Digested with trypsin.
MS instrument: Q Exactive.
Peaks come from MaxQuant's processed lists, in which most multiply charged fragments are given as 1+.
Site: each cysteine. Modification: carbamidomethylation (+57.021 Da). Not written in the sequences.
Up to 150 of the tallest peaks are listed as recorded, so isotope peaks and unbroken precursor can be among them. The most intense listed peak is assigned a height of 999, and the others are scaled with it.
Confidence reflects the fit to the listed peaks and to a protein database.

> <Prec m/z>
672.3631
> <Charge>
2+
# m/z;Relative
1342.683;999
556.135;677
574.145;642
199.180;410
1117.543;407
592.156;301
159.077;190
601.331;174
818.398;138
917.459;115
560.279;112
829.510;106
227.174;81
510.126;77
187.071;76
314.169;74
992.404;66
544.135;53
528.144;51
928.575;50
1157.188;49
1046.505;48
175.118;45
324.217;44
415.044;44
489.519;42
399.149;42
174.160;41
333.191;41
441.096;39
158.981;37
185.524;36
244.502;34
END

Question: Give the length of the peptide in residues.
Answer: It contains 12 residues.

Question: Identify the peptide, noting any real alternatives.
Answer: ILAEVQEEVASR
Posterior probability: 99%

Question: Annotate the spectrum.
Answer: 175.118 y1, 199.180 a2, 227.174 b2, 314.169 internal LAE, 333.191 y3, 818.398 y7, 917.459 y8, 1046.505 y9, 1117.543 y10